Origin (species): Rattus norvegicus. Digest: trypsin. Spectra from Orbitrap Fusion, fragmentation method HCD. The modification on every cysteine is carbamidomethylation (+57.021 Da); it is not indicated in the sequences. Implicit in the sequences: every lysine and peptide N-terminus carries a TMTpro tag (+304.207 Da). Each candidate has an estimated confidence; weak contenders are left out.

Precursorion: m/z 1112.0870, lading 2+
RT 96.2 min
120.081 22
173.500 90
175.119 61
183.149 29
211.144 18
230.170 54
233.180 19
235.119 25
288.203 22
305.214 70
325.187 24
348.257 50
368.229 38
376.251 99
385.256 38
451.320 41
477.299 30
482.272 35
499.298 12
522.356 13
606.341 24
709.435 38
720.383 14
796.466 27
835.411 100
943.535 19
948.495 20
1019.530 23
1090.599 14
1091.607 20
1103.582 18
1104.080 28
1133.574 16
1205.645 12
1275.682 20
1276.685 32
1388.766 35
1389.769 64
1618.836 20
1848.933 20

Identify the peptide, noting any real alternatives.
1) ATENDIANFFSPLNPIR: 99%

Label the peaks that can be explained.
  835.411 b5
  376.251 b1
  305.214 whole tag
  175.119 y1
  348.257 a1
  385.256 y3
  368.229 y3-NH3
  709.435 y6
  1388.766 y12
  482.272 y4-NH3
  477.299 b2
  183.149 internal-PL-CO
  1104.080 parent-NH3 2+ iso1
  796.466 y7
  606.341 b3
  325.187 internal-PLN
  1019.530 b7
  120.081 imm F
  288.203 y2
  1275.682 y11
  948.495 b6
  943.535 y8
  211.144 internal-PL
  1103.582 parent-NH3 2+
  1133.574 b8
  720.383 b4
  1090.599 y9
  499.298 y4

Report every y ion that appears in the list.
y1, y2, y3, y4, y6, y7, y8, y9, y11 and y12.